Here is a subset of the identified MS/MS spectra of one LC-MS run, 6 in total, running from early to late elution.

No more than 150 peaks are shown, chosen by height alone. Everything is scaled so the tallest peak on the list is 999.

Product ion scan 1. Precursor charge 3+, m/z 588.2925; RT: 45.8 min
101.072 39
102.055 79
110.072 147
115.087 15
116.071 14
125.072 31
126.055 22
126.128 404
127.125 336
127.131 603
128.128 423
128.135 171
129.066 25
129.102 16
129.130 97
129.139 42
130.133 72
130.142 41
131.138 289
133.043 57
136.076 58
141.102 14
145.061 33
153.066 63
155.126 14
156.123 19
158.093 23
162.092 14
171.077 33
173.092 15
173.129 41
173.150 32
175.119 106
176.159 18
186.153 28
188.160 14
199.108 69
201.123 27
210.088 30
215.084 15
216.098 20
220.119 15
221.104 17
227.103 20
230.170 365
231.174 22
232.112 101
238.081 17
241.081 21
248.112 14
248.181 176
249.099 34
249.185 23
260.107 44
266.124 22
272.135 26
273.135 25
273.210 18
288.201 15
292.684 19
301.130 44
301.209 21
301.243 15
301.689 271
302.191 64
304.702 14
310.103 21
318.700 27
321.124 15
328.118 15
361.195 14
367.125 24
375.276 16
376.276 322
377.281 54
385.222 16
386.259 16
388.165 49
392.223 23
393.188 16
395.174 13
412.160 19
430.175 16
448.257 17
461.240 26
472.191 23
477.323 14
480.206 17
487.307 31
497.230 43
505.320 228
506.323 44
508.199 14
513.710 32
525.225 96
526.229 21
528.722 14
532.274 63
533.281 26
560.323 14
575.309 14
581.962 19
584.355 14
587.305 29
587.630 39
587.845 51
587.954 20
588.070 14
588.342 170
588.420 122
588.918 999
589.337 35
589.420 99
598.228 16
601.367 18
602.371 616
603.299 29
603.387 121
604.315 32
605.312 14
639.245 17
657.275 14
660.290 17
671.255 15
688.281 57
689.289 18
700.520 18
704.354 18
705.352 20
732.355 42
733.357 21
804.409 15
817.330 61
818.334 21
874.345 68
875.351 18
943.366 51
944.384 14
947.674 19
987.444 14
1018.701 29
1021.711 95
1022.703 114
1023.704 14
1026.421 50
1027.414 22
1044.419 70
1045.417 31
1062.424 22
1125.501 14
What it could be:
#1 C[Carbamidomethyl]VQHYEGSTVPEK[TMT6plex]: almost certain
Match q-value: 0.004 | Precursor neutral mass: 1761.856 Da | Residues whose order the peaks leave open: C1-V2, S8-T9
Assignments: 101.07 immonium Q, 102.06 immonium E, 110.07 immonium H, 126.13 tag reporter, 127.13 tag reporter, 127.13 tag reporter, 128.13 tag reporter, 128.14 tag reporter, 129.13 tag reporter, 129.14 tag reporter, 130.13 tag reporter, 130.14 tag reporter, 131.14 tag reporter, 133.04 a1, 136.08 immonium Y, 145.06 int(GS), 173.13 int(TV-CO), 199.11 int(PE-CO), 201.12 int(TV), 227.10 int(PE), 230.17 cleaved tag, 231.17 cleaved tag isotope, 232.11 a2, 260.11 b2, 266.12 int(QH), 273.14 int(HY-CO), 292.68 y3-H2O++, 301.13 int(HY), 301.69 y3++, 302.19 y3++ isotope, 376.28 y1, 377.28 y1 isotope, 388.17 b3, 412.16 int(HYE-H2O), 430.18 int(HYE), 472.19 b8-H2O++, 487.31 y2-H2O, 497.23 a4, 505.32 y2, 506.32 y2 isotope, 508.20 b4-NH3, 525.23 b4, 526.23 b4 isotope, 602.37 y3, 660.29 a5, 671.26 b5-NH3, 688.28 b5, 689.29 b5 isotope, 817.33 b6, 818.33 b6 isotope, 874.35 b7, 875.35 b7 isotope, 943.37 b8-H2O, 1044.42 b9-H2O, 1045.42 b9-H2O isotope, 1062.42 b9

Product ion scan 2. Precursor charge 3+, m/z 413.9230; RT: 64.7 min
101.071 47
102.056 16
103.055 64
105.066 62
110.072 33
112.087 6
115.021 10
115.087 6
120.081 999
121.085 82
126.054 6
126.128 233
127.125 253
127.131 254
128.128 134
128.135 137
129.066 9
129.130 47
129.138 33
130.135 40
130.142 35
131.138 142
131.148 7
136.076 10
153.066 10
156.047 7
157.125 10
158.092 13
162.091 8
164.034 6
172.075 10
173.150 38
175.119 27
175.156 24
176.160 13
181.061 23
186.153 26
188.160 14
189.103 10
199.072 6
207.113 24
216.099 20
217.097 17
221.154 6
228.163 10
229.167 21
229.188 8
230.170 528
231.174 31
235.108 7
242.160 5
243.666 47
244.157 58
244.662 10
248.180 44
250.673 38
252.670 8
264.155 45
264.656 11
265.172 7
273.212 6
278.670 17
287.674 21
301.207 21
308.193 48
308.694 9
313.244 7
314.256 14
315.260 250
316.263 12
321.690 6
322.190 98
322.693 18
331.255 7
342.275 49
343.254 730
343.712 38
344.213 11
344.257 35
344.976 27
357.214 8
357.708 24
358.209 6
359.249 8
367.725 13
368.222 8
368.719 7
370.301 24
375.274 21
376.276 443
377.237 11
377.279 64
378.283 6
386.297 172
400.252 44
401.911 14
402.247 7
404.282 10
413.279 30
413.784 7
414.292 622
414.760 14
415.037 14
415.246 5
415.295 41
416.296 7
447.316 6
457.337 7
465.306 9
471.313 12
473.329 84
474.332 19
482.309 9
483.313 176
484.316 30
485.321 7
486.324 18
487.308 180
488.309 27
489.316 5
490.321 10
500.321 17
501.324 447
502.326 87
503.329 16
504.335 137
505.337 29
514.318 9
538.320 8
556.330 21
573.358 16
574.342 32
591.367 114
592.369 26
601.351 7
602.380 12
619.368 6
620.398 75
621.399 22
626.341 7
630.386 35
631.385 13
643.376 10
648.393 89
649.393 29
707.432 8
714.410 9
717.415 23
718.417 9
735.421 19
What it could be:
#1 [TMT6plex]-IASFSQK[TMT6plex] picked at isotope +1: almost certain
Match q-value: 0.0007 | Precursor neutral mass: 1238.747 Da (M+1 peak) | Residues whose order the peaks leave open: A2-S3
Assignments: 101.07 immonium Q, 120.08 immonium F, 121.09 immonium F isotope, 126.13 tag reporter, 127.13 tag reporter, 127.13 tag reporter, 128.13 tag reporter, 128.14 tag reporter, 129.13 tag reporter, 129.14 tag reporter, 130.14 tag reporter, 130.14 tag reporter, 131.14 tag reporter, 131.15 tag reporter, 207.11 int(SF-CO), 216.10 int(SQ), 217.10 int(SF-H2O), 230.17 cleaved tag, 231.17 cleaved tag isotope, 235.11 int(SF), 244.16 y2-NH3++, 244.66 y2-NH3++ isotope, 252.67 y2++, 287.67 y3-NH3++, 315.26 a1, 316.26 a1 isotope, 343.25 b1, 344.26 b1 isotope, 359.25 y1-NH3, 376.28 y1, 377.28 y1 isotope, 378.28 y1 2nd isotope, 386.30 a2, 473.33 a3, 474.33 a3 isotope, 483.31 b3-H2O, 484.32 b3-H2O isotope, 485.32 b3-H2O 2nd isotope, 486.32 y2-H2O, 487.31 y2-NH3, 488.31 y2-NH3 isotope, 489.32 y2-NH3 2nd isotope, 501.32 b3, 502.33 b3 isotope, 503.33 b3 2nd isotope, 504.34 y2, 505.34 y2 isotope, 573.36 y3-H2O, 574.34 y3-NH3, 591.37 y3, 592.37 y3 isotope, 620.40 a4, 621.40 a4 isotope, 630.39 b4-H2O, 631.39 b4-H2O isotope, 648.39 b4, 649.39 b4 isotope, 707.43 a5, 717.42 b5-H2O, 718.42 b5-H2O isotope, 735.42 b5

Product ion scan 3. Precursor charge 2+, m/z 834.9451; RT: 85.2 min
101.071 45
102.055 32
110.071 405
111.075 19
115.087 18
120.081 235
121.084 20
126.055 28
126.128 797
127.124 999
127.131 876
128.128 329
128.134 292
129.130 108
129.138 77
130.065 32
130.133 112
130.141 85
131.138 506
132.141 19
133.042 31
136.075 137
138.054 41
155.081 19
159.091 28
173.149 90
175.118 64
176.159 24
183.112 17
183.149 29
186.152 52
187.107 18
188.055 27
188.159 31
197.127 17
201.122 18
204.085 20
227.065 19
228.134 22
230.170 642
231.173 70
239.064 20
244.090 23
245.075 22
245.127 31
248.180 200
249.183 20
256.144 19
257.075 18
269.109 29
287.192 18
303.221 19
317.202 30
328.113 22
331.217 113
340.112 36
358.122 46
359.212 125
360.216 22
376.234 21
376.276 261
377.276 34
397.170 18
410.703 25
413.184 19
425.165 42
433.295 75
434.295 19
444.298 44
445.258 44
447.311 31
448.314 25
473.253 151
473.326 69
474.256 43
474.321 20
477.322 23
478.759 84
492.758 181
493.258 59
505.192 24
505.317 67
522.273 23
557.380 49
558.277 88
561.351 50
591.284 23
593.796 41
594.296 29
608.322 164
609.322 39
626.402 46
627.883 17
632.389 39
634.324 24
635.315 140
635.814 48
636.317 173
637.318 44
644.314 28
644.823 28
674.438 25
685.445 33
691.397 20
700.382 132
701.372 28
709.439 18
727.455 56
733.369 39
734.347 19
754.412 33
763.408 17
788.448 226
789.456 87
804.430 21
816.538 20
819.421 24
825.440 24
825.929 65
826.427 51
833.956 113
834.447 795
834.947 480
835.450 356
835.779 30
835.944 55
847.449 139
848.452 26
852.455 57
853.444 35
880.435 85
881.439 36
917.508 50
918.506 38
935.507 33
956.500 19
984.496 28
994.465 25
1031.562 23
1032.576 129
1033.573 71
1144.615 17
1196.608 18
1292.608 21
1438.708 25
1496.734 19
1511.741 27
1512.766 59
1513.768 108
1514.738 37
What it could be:
#1 [TMT6plex]-ENYPFPWEK[TMT6plex] picked at isotope +1: almost certain
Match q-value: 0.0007 | Precursor neutral mass: 1667.876 Da (M+1 peak) | Residues whose order the peaks leave open: none
Assignments: 102.06 immonium E, 120.08 immonium F, 121.08 immonium F isotope, 126.13 tag reporter, 127.12 tag reporter, 127.13 tag reporter, 128.13 tag reporter, 128.13 tag reporter, 129.13 tag reporter, 129.14 tag reporter, 130.13 tag reporter, 130.14 tag reporter, 131.14 tag reporter, 132.14 tag reporter isotope, 136.08 immonium Y, 159.09 immonium W, 230.17 cleaved tag, 231.17 cleaved tag isotope, 331.22 a1, 359.21 b1, 360.22 b1 isotope, 376.28 y1, 377.28 y1 isotope, 445.26 a2, 473.25 b2, 474.26 b2 isotope, 505.32 y2, 608.32 a3, 609.32 a3 isotope, 636.32 b3, 637.32 b3 isotope, 691.40 y3, 733.37 b4, 788.45 y4, 789.46 y4 isotope, 825.44 p-H2O++, 825.93 p-NH3++, 826.43 p-NH3++ isotope, 834.45 p++, 834.95 p++ isotope, 835.45 p++ 2nd isotope, 835.94 p++ 3rd isotope, 880.44 b5, 881.44 b5 isotope, 917.51 y5-H2O, 918.51 y5-H2O isotope, 935.51 y5, 1032.58 y6, 1033.57 y6 isotope, 1292.61 b8

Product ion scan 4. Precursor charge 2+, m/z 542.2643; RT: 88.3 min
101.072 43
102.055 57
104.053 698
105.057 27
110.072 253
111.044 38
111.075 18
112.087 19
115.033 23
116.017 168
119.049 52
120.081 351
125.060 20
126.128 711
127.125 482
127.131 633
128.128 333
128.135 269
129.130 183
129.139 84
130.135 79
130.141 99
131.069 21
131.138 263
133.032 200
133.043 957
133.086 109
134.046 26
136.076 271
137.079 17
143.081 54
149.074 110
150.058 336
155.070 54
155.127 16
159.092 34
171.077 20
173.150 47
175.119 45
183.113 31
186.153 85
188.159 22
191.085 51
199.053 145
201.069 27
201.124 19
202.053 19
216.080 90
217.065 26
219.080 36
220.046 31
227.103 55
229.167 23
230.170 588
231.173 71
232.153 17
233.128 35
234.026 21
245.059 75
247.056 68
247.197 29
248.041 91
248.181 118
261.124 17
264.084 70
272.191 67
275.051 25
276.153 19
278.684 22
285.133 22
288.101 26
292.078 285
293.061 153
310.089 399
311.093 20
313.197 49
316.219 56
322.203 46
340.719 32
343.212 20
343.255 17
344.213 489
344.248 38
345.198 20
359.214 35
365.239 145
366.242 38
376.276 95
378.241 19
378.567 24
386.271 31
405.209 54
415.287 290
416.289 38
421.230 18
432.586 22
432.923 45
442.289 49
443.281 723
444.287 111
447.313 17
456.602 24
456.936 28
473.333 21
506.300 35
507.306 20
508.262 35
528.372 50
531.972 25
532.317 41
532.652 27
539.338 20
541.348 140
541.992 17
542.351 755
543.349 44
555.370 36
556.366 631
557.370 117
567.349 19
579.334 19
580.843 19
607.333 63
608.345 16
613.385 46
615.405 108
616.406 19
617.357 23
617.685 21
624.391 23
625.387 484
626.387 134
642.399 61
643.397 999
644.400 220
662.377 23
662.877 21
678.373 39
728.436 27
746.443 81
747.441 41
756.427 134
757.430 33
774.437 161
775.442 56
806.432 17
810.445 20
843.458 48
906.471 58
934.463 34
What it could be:
#1 [TMT6plex]-NVLSMC[Carbamidomethyl]M: almost certain
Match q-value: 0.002 | Precursor neutral mass: 1082.514 Da | Residues whose order the peaks leave open: none
Assignments: 104.05 immonium M, 105.06 immonium M isotope, 126.13 tag reporter, 127.13 tag reporter, 127.13 tag reporter, 128.13 tag reporter, 128.14 tag reporter, 129.13 tag reporter, 129.14 tag reporter, 130.14 tag reporter, 130.14 tag reporter, 131.14 tag reporter, 133.04 immonium C(cam), 134.05 immonium C(cam) isotope, 150.06 y1, 183.11 int(LS-H2O), 191.09 int(SM-CO), 201.07 int(SM-H2O), 201.12 int(LS), 219.08 int(SM), 230.17 cleaved tag, 231.17 cleaved tag isotope, 292.08 y2-H2O, 310.09 y2, 311.09 y2 isotope, 316.22 a1, 344.21 b1, 415.29 a2, 416.29 a2 isotope, 443.28 b2, 444.29 b2 isotope, 528.37 a3, 539.34 b3-NH3, 556.37 b3, 557.37 b3 isotope, 615.41 a4, 616.41 a4 isotope, 625.39 b4-H2O, 626.39 b4-H2O isotope, 643.40 b4, 644.40 b4 isotope, 746.44 a5, 747.44 a5 isotope, 756.43 b5-H2O, 757.43 b5-H2O isotope, 774.44 b5, 775.44 b5 isotope, 906.47 a6, 934.46 b6

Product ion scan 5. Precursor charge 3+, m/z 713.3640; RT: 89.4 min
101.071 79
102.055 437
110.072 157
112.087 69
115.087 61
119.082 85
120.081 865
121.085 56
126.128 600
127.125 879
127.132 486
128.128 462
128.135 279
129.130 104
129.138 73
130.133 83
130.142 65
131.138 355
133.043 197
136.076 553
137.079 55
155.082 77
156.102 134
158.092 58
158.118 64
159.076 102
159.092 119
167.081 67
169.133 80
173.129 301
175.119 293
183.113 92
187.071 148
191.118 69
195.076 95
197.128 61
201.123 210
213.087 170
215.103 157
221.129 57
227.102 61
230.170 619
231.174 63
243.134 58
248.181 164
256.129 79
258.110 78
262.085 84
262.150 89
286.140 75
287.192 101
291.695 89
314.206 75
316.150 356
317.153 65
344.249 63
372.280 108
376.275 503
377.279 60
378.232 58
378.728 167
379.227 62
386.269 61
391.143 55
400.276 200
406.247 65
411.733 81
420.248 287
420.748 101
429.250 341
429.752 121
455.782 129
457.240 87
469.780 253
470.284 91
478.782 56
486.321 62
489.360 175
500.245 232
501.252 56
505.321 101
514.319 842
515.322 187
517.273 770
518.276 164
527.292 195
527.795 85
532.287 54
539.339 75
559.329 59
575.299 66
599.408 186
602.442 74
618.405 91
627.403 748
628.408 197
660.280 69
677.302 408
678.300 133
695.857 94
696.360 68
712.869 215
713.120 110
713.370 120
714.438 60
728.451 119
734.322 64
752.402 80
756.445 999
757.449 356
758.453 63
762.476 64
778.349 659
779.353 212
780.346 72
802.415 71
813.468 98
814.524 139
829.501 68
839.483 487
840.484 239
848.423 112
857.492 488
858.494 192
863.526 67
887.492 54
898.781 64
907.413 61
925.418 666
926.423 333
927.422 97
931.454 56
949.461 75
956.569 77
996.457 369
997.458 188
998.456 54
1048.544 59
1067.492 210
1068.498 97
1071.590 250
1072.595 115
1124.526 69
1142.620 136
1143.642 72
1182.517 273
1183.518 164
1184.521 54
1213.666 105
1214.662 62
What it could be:
#1 [TMT6plex]-GINLETVDAAFTC[Carbamidomethyl]PGTSR: almost certain
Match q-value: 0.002 | Precursor neutral mass: 2137.070 Da | Residues whose order the peaks leave open: P14-T16
Assignments: 102.06 immonium E, 112.09 immonium R-NH3, 120.08 immonium F, 121.09 immonium F isotope, 126.13 tag reporter, 127.13 tag reporter, 127.13 tag reporter, 128.13 tag reporter, 128.14 tag reporter, 129.13 tag reporter, 129.14 tag reporter, 130.13 tag reporter, 130.14 tag reporter, 131.14 tag reporter, 133.04 immonium C(cam), 155.08 int(PG), 158.09 y1-NH3, 159.08 int(GT), 173.13 int(TV-CO), 175.12 y1, 183.11 int(TV-H2O), 187.07 int(DA), 201.12 int(TV), 215.10 int(VD), 230.17 cleaved tag, 231.17 cleaved tag isotope, 243.13 int(LE), 256.13 int(PGT), 258.11 int(DAA), 262.09 int(TC[Carbamidomethyl]), 262.15 y2, 286.14 int(VDA), 287.19 b1, 316.15 int(TVD), 317.15 int(TVD) isotope, 372.28 a2, 400.28 b2, 486.32 a3, 500.25 y5-NH3, 501.25 y5-NH3 isotope, 514.32 b3, 515.32 b3 isotope, 517.27 y5, 518.28 y5 isotope, 599.41 a4, 627.40 b4, 628.41 b4 isotope, 660.28 y6-NH3, 677.30 y6, 678.30 y6 isotope, 728.45 a5, 756.45 b5, 757.45 b5 isotope, 758.45 b5 2nd isotope, 778.35 y7, 779.35 y7 isotope, 829.50 a6, 839.48 b6-H2O, 840.48 b6-H2O isotope, 857.49 b6, 858.49 b6 isotope, 907.41 y8-H2O, 925.42 y8, 926.42 y8 isotope, 927.42 y8 2nd isotope, 956.57 b7, 996.46 y9, 997.46 y9 isotope, 998.46 y9 2nd isotope, 1067.49 y10, 1068.50 y10 isotope, 1071.59 b8, 1072.60 b8 isotope, 1142.62 b9, 1182.52 y11, 1183.52 y11 isotope, 1184.52 y11 2nd isotope, 1213.67 b10, 1214.66 b10 isotope

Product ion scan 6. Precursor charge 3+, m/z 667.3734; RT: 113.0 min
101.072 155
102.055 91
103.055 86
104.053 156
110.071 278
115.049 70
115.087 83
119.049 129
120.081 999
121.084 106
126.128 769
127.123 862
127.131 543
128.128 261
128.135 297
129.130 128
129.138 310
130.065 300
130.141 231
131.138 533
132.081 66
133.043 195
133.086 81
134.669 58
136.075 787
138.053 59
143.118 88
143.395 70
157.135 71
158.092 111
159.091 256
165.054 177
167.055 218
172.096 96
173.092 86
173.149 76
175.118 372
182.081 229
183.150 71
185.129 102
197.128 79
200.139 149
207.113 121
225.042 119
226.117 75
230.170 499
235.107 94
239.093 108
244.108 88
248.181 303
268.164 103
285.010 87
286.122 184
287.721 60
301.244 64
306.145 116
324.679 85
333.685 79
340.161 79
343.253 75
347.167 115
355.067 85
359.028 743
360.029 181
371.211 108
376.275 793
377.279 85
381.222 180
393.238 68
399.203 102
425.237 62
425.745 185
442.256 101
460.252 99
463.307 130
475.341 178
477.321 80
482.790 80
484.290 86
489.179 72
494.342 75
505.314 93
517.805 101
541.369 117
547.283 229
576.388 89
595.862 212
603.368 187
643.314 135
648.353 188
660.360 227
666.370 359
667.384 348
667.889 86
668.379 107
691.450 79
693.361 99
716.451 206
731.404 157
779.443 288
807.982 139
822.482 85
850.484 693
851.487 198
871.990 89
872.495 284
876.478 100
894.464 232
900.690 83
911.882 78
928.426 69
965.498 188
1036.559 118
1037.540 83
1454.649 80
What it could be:
#1 [TMT6plex]-STFTLAIAAYALSLGDR picked at isotope +1: almost certain
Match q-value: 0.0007 | Precursor neutral mass: 1999.098 Da (M+1 peak) | Residues whose order the peaks leave open: S1-L5, G15-D16
Assignments: 120.08 immonium F, 121.08 immonium F isotope, 126.13 tag reporter, 127.12 tag reporter, 127.13 tag reporter, 128.13 tag reporter, 128.14 tag reporter, 129.13 tag reporter, 129.14 tag reporter, 130.14 tag reporter, 131.14 tag reporter, 136.08 immonium Y, 158.09 y1-NH3, 175.12 y1, 230.17 cleaved tag, 306.15 int(AAY), 347.17 y3, 460.25 y4, 547.28 y5, 648.35 b4-H2O, 660.36 y6, 731.40 y7, 779.44 b5, 850.48 b6, 851.49 b6 isotope, 894.46 y8, 965.50 y9, 1036.56 y10

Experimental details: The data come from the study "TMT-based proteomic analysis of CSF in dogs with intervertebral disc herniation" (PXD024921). Sample: Canis lupus familiaris. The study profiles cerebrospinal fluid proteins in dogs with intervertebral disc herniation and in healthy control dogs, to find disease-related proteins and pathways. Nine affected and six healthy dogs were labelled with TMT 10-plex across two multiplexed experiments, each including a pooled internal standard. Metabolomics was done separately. The sample: material: cerebrospinal fluid; multiplexed groups: intervertebral disc herniation and healthy control, with pooled internal standard. The enzyme used for digestion was trypsin. Acquisition instrument: Q Exactive Plus.